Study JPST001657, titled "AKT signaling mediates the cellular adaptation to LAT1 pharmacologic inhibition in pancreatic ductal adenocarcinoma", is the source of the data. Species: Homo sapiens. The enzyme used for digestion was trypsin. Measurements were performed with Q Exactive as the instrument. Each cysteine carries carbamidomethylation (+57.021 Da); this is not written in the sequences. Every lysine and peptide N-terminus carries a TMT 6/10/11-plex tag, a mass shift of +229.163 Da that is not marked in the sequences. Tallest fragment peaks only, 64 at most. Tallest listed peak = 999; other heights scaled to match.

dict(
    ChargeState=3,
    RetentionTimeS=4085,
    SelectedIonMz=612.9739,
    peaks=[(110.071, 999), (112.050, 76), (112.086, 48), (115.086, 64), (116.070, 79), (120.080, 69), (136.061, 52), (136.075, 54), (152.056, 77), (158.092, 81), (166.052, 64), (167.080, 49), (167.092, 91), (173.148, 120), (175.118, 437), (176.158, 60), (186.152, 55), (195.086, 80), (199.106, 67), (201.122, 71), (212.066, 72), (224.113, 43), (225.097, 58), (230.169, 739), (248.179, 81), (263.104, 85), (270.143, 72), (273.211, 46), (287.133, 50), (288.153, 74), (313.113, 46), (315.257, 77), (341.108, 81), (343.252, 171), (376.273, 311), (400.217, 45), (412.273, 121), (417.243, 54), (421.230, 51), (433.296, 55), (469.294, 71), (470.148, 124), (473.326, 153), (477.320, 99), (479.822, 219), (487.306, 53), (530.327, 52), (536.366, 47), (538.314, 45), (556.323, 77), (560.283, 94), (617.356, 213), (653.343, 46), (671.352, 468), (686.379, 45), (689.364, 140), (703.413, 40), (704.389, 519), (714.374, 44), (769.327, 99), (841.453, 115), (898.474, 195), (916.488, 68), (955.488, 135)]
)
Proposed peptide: LSGS(+79.97)DLGGHSSLLER (prob. 65%) / LS(+79.97)GSDLGGHSSLLER (prob. 35%)
Same sequence; the site is what is uncertain.
Source protein: Pericentrin (PCNT, O95613); Location: 2476-2490
Interpreted peaks under the best match:
  110.07 H immonium
  230.17 intact tag
  704.39 y6
  671.35 b5-H3PO4
  175.12 y1
  617.36 y5
  898.47 y8
  343.25 b1
  955.49 y9
  412.27 b2-H2O
  841.45 y7
  769.33 b5
  167.09 int(GH-CO)
  158.09 y1-NH3
  195.09 int(GH)
  315.26 a1
  556.32 b4-H3PO4
  288.15 int(SSL)
  270.14 int(SSL-H2O)
  469.29 b3-H2O
  201.12 int(SL)
  225.10 int(HS)
  417.24 y3
  487.31 b3
  530.33 y4
  421.23 y7++
  287.13 y2-NH3
  112.09 R-NH3 immonium
  400.22 y3-NH3
  686.38 y6-H2O